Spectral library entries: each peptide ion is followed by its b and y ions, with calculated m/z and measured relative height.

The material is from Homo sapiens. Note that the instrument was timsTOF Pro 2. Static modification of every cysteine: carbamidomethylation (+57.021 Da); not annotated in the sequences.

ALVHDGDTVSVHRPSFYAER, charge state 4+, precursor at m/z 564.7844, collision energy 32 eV
[
mz 375.199 RelativeIntensity 29 annotation y3
mz 513.262 RelativeIntensity 31 annotation y8(2+)
mz 536.283 RelativeIntensity 24 annotation b5
mz 538.262 RelativeIntensity 26 annotation y4
mz 547.777 RelativeIntensity 9 annotation b11(2+)
mz 581.791 RelativeIntensity 47 annotation y9(2+)
mz 631.325 RelativeIntensity 49 annotation y10(2+)
mz 674.841 RelativeIntensity 100 annotation y11(2+)
mz 694.357 RelativeIntensity 14 annotation b13(2+)
mz 708.331 RelativeIntensity 33 annotation b7
mz 724.376 RelativeIntensity 25 annotation y12(2+)
mz 774.900 RelativeIntensity 20 annotation y13(2+)
mz 809.379 RelativeIntensity 35 annotation b8
mz 832.413 RelativeIntensity 3 annotation y14(2+)
mz 860.924 RelativeIntensity 12 annotation y15(2+)
mz 869.415 RelativeIntensity 15 annotation y7
mz 908.447 RelativeIntensity 7 annotation b9
mz 918.437 RelativeIntensity 25 annotation y16(2+)
mz 976.984 RelativeIntensity 39 annotation b18(2+)
]

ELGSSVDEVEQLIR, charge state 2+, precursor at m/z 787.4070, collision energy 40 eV
[
mz 243.134 RelativeIntensity 100 annotation b2
mz 658.388 RelativeIntensity 47 annotation y5
mz 688.315 RelativeIntensity 55 annotation b7
mz 757.457 RelativeIntensity 45 annotation y6
mz 886.499 RelativeIntensity 26 annotation y7
mz 1001.526 RelativeIntensity 76 annotation y8
mz 1100.595 RelativeIntensity 35 annotation y9
mz 1187.627 RelativeIntensity 24 annotation y10
mz 1274.659 RelativeIntensity 20 annotation y11
mz 1331.680 RelativeIntensity 36 annotation y12
]

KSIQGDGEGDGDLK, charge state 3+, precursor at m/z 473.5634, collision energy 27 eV
[
mz 260.197 RelativeIntensity 31 annotation y2
mz 329.218 RelativeIntensity 25 annotation b3
mz 395.682 RelativeIntensity 34 annotation y8(2+)
mz 408.198 RelativeIntensity 49 annotation b8(2+)
mz 432.245 RelativeIntensity 33 annotation y4
mz 453.196 RelativeIntensity 15 annotation y9(2+)
mz 457.277 RelativeIntensity 28 annotation b4
mz 514.298 RelativeIntensity 15 annotation b5
mz 547.272 RelativeIntensity 36 annotation y5
mz 604.294 RelativeIntensity 100 annotation y6
mz 629.325 RelativeIntensity 43 annotation b6
mz 686.347 RelativeIntensity 24 annotation b7
mz 733.336 RelativeIntensity 24 annotation y7
mz 790.358 RelativeIntensity 8 annotation y8
mz 815.389 RelativeIntensity 25 annotation b8
mz 872.411 RelativeIntensity 11 annotation b9
mz 905.385 RelativeIntensity 4 annotation y9
mz 962.406 RelativeIntensity 19 annotation y10
mz 1159.486 RelativeIntensity 22 annotation b12
]

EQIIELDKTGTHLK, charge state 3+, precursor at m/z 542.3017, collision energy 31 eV
[
mz 260.197 RelativeIntensity 6 annotation y2
mz 371.193 RelativeIntensity 39 annotation b3
mz 392.737 RelativeIntensity 63 annotation y7(2+)
mz 397.256 RelativeIntensity 54 annotation y3
mz 498.303 RelativeIntensity 41 annotation y4
mz 506.793 RelativeIntensity 53 annotation y9(2+)
mz 555.325 RelativeIntensity 34 annotation y5
mz 571.314 RelativeIntensity 33 annotation y10(2+)
mz 627.856 RelativeIntensity 100 annotation y11(2+)
mz 656.373 RelativeIntensity 52 annotation y6
mz 684.398 RelativeIntensity 79 annotation y12(2+)
mz 739.896 RelativeIntensity 6 annotation b13(2+)
mz 784.468 RelativeIntensity 23 annotation y7
mz 899.495 RelativeIntensity 39 annotation y8
mz 1012.579 RelativeIntensity 32 annotation y9
]

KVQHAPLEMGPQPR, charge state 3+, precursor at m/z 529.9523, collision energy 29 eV
[
mz 249.145 RelativeIntensity 42 annotation y4(2+)
mz 272.172 RelativeIntensity 38 annotation y2
mz 277.656 RelativeIntensity 39 annotation y5(2+)
mz 331.193 RelativeIntensity 37 annotation b6(2+)
mz 387.735 RelativeIntensity 36 annotation b7(2+)
mz 400.230 RelativeIntensity 29 annotation y3
mz 452.256 RelativeIntensity 31 annotation b8(2+)
mz 493.288 RelativeIntensity 24 annotation b4
mz 497.283 RelativeIntensity 46 annotation y4
mz 512.766 RelativeIntensity 21 annotation y9(2+)
mz 517.776 RelativeIntensity 25 annotation b9(2+)
mz 546.287 RelativeIntensity 24 annotation b10(2+)
mz 548.284 RelativeIntensity 41 annotation y10(2+)
mz 554.305 RelativeIntensity 100 annotation y5
mz 564.325 RelativeIntensity 57 annotation b5
mz 658.843 RelativeIntensity 27 annotation b12(2+)
mz 680.843 RelativeIntensity 20 annotation y12(2+)
mz 685.345 RelativeIntensity 4 annotation y6
mz 774.462 RelativeIntensity 36 annotation b7
mz 814.388 RelativeIntensity 20 annotation y7
mz 903.505 RelativeIntensity 20 annotation b8
mz 927.472 RelativeIntensity 31 annotation y8
mz 1024.524 RelativeIntensity 27 annotation y9
mz 1034.545 RelativeIntensity 12 annotation b9
mz 1091.567 RelativeIntensity 14 annotation b10
mz 1095.562 RelativeIntensity 23 annotation y10
mz 1232.620 RelativeIntensity 11 annotation y11
]

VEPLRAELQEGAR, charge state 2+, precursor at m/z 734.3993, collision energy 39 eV
[
mz 439.255 RelativeIntensity 65 annotation b4
mz 560.279 RelativeIntensity 100 annotation y5
mz 673.363 RelativeIntensity 74 annotation y6
mz 795.436 RelativeIntensity 89 annotation b7
mz 873.442 RelativeIntensity 23 annotation y8
mz 908.520 RelativeIntensity 21 annotation b8
mz 1165.621 RelativeIntensity 56 annotation b10
mz 1222.643 RelativeIntensity 87 annotation b11
]

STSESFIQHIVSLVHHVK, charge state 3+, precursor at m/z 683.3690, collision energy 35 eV
[
mz 383.240 RelativeIntensity 40 annotation y3
mz 405.162 RelativeIntensity 59 annotation b4
mz 492.194 RelativeIntensity 57 annotation b5
mz 509.235 RelativeIntensity 78 annotation b9(2+)
mz 520.299 RelativeIntensity 57 annotation y4
mz 584.851 RelativeIntensity 100 annotation y10(2+)
mz 705.422 RelativeIntensity 73 annotation y12(2+)
mz 752.346 RelativeIntensity 21 annotation b7
mz 778.957 RelativeIntensity 57 annotation y13(2+)
mz 819.484 RelativeIntensity 40 annotation y7
mz 822.473 RelativeIntensity 56 annotation y14(2+)
mz 886.994 RelativeIntensity 58 annotation y15(2+)
mz 918.552 RelativeIntensity 75 annotation y8
mz 930.510 RelativeIntensity 77 annotation y16(2+)
mz 1017.464 RelativeIntensity 39 annotation b9
mz 1031.636 RelativeIntensity 30 annotation y9
]

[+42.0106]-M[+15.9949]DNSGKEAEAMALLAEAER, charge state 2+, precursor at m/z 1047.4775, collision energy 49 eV
[
mz 375.199 RelativeIntensity 88 annotation y3
mz 419.123 RelativeIntensity 90 annotation b3
mz 504.241 RelativeIntensity 100 annotation y4
mz 688.362 RelativeIntensity 50 annotation y6
mz 801.446 RelativeIntensity 24 annotation y7
mz 872.484 RelativeIntensity 78 annotation y8
mz 1203.604 RelativeIntensity 51 annotation y11
]

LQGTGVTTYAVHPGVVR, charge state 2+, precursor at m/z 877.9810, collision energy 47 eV
[
mz 400.219 RelativeIntensity 79 annotation b4
mz 527.330 RelativeIntensity 61 annotation y5
mz 556.309 RelativeIntensity 31 annotation b6
mz 657.357 RelativeIntensity 51 annotation b7
mz 664.389 RelativeIntensity 100 annotation y6
mz 758.404 RelativeIntensity 27 annotation b8
mz 763.457 RelativeIntensity 67 annotation y7
mz 834.494 RelativeIntensity 34 annotation y8
mz 992.505 RelativeIntensity 10 annotation b10
mz 997.558 RelativeIntensity 39 annotation y9
mz 1091.573 RelativeIntensity 28 annotation b11
mz 1098.605 RelativeIntensity 23 annotation y10
mz 1199.653 RelativeIntensity 45 annotation y11
mz 1228.632 RelativeIntensity 61 annotation b12
mz 1298.722 RelativeIntensity 40 annotation y12
mz 1325.685 RelativeIntensity 34 annotation b13
mz 1355.743 RelativeIntensity 18 annotation y13
mz 1513.812 RelativeIntensity 12 annotation y15
]

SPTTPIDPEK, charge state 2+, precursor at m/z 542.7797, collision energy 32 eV
[
mz 286.140 RelativeIntensity 27 annotation b3
mz 373.208 RelativeIntensity 43 annotation y3
mz 387.187 RelativeIntensity 52 annotation b4
mz 484.240 RelativeIntensity 30 annotation b5
mz 488.235 RelativeIntensity 29 annotation y4
mz 597.324 RelativeIntensity 20 annotation b6
mz 601.319 RelativeIntensity 22 annotation y5
mz 698.372 RelativeIntensity 100 annotation y6
mz 712.351 RelativeIntensity 43 annotation b7
mz 799.420 RelativeIntensity 65 annotation y7
mz 809.404 RelativeIntensity 32 annotation b8
mz 900.467 RelativeIntensity 50 annotation y8
mz 938.447 RelativeIntensity 30 annotation b9
mz 997.520 RelativeIntensity 21 annotation y9
]

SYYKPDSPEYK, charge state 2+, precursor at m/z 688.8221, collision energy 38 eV
[
mz 251.103 RelativeIntensity 64 annotation b2
mz 414.166 RelativeIntensity 91 annotation b3
mz 536.271 RelativeIntensity 48 annotation y4
mz 623.304 RelativeIntensity 62 annotation y5
mz 754.341 RelativeIntensity 40 annotation b6
mz 835.383 RelativeIntensity 100 annotation y7
mz 963.478 RelativeIntensity 62 annotation y8
mz 1067.468 RelativeIntensity 26 annotation b9
mz 1126.542 RelativeIntensity 51 annotation y9
]

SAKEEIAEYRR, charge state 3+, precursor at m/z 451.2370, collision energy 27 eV
[
mz 247.645 RelativeIntensity 44 annotation y3(2+)
mz 347.685 RelativeIntensity 42 annotation y5(2+)
mz 404.227 RelativeIntensity 49 annotation y6(2+)
mz 416.214 RelativeIntensity 23 annotation b4
mz 468.749 RelativeIntensity 38 annotation y7(2+)
mz 494.283 RelativeIntensity 9 annotation y3
mz 533.270 RelativeIntensity 100 annotation y8(2+)
mz 545.257 RelativeIntensity 46 annotation b5
mz 589.296 RelativeIntensity 47 annotation b10(2+)
mz 597.317 RelativeIntensity 40 annotation y9(2+)
mz 632.836 RelativeIntensity 55 annotation y10(2+)
mz 658.341 RelativeIntensity 70 annotation b6
mz 694.363 RelativeIntensity 36 annotation y5
mz 807.447 RelativeIntensity 32 annotation y6
mz 936.490 RelativeIntensity 8 annotation y7
]

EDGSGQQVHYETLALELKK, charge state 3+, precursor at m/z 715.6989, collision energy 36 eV
[
mz 275.208 RelativeIntensity 19 annotation y2
mz 302.098 RelativeIntensity 42 annotation b3
mz 388.292 RelativeIntensity 39 annotation y3
mz 389.130 RelativeIntensity 40 annotation b4
mz 407.773 RelativeIntensity 68 annotation y7(2+)
mz 517.334 RelativeIntensity 36 annotation y4
mz 630.419 RelativeIntensity 100 annotation y5
mz 672.880 RelativeIntensity 30 annotation y11(2+)
mz 701.456 RelativeIntensity 38 annotation y6
mz 722.414 RelativeIntensity 56 annotation y12(2+)
mz 758.339 RelativeIntensity 20 annotation b14(2+)
mz 786.443 RelativeIntensity 48 annotation y13(2+)
mz 814.540 RelativeIntensity 27 annotation y7
mz 850.473 RelativeIntensity 42 annotation y14(2+)
mz 878.983 RelativeIntensity 56 annotation y15(2+)
mz 915.587 RelativeIntensity 43 annotation y8
mz 922.499 RelativeIntensity 5 annotation y16(2+)
mz 951.010 RelativeIntensity 73 annotation y17(2+)
mz 1008.523 RelativeIntensity 42 annotation y18(2+)
mz 1207.693 RelativeIntensity 28 annotation y10
mz 1331.550 RelativeIntensity 27 annotation b12
mz 1344.752 RelativeIntensity 18 annotation y11
]

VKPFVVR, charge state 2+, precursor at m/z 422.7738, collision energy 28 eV
[
mz 274.187 RelativeIntensity 9 annotation y2
mz 373.256 RelativeIntensity 9 annotation y3
mz 520.324 RelativeIntensity 8 annotation y4
mz 571.360 RelativeIntensity 4 annotation b5
mz 617.377 RelativeIntensity 100 annotation y5
mz 745.472 RelativeIntensity 8 annotation y6
]